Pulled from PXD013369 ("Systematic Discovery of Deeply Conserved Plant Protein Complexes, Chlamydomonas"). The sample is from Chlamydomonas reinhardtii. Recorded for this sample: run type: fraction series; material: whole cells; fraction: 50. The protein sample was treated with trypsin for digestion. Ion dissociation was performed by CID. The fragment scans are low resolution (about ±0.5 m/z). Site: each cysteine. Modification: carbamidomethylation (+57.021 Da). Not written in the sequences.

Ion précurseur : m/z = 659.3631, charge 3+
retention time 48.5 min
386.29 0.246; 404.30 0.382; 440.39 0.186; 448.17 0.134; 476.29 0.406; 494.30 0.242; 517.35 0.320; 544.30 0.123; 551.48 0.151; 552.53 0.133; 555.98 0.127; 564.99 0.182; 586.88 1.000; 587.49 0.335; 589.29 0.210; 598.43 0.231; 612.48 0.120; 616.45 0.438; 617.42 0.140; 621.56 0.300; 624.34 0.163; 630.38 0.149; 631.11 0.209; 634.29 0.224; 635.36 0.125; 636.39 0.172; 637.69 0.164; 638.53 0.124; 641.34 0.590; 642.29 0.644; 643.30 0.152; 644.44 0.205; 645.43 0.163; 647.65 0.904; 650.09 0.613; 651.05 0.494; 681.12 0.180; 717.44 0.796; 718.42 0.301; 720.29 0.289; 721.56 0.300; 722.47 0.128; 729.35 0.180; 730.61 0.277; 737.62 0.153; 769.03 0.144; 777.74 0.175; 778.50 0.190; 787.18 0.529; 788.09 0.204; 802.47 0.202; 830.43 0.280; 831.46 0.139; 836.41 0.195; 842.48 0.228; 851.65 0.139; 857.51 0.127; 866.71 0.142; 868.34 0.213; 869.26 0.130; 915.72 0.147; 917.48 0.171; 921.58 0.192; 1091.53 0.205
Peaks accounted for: 386.29 (y3-18), 404.30 (y3), 517.35 (y4), 564.99 (b11-18^2), 598.43 (y5-18), 616.45 (y5), 617.42 (y5 M+1), 621.56 (b12-18^2), 630.38 (b12^2), 641.34 (b6-18), 642.29 (b6-17), 643.30 (b6-17 M+1), 681.12 (b13^2), 717.44 (y6), 718.42 (y6 M+1), 721.56 (b14-18^2), 730.61 (b14^2), 787.18 (b15^2), 830.43 (y7), 831.46 (y7 M+1), 851.65 (b16^2), 857.51 (b8), 915.72 (b17^2), 917.48 (y8)
Possible identities: {"MKVGDQVVTTSITVLEQK": "99%"}
PTMs: none
Chemical formula: C85H150N22O29S
Monoisotopic mass: 1975.0660 Da
Protein's organism: Chlamydomonas reinhardtii
Observed mass: 1975.067 Da
Order not fixed by the main ion series: M1-V8